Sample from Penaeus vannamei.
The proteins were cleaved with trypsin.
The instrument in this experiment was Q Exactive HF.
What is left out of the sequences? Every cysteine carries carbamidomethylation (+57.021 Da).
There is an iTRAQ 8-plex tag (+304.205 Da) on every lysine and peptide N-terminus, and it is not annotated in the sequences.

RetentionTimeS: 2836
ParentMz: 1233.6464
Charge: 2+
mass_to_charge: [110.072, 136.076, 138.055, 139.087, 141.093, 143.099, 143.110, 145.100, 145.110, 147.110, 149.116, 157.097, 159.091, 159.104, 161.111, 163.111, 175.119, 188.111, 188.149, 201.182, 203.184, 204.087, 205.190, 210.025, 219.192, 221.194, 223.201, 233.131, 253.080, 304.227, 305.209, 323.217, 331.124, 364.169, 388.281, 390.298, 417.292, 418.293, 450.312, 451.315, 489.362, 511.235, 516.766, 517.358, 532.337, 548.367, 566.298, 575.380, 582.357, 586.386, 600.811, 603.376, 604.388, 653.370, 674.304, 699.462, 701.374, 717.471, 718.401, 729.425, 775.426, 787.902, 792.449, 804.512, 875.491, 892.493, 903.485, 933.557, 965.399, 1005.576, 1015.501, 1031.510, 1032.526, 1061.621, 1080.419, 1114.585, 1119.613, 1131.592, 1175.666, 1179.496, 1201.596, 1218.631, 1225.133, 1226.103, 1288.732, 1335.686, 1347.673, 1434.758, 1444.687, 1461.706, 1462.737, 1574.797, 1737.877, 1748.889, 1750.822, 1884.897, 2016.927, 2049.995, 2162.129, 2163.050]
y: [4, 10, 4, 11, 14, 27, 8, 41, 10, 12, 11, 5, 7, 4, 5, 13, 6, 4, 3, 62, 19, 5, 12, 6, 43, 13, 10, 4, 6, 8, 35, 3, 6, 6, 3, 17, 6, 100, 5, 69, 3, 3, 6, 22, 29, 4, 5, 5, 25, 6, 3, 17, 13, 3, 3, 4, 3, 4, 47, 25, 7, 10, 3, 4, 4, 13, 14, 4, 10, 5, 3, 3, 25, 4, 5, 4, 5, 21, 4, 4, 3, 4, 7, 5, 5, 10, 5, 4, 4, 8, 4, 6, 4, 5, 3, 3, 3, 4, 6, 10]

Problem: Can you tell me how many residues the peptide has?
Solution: 16 residues long.

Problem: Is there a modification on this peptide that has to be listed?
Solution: No, nothing to report.

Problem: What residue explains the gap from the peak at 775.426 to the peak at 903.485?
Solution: Observed difference: 128.059. Matching residue: glutamine (Q). Residue mass: 128.059.

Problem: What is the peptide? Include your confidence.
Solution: INADGQEVSENLYFMK
Confidence: 0.99

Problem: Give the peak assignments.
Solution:
418.293	b1
451.315	y1
718.401	b4
532.337	b2
1032.526	b7
582.357	y2
729.425	y3
1131.592	b8
603.376	b3
390.298	a1
903.485	b6
892.493	y4
1335.686	y8
136.076	imm(Y)
1461.706	b11
1225.133	precursor-NH3++
775.426	b5
331.124	internal SEN
1574.797	b12
575.380	a3
1119.613	y6
1748.889	y12
1005.576	y5
1347.673	b10
1218.631	b9
1434.758	y9
875.491	a6
1737.877	b13
1444.687	b11-NH3
701.374	b4-NH3
1015.501	b7-NH3
1201.596	b9-NH3
1884.897	b14

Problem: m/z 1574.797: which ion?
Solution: The peak at m/z 1574.797 is the ion b12, which here means the first 12 residues (INADGQEVSENL), charge 1+.

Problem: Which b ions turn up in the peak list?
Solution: b1, b2, b3, b4, b5, b6, b7, b8, b9, b10, b11, b12, b13 and b14.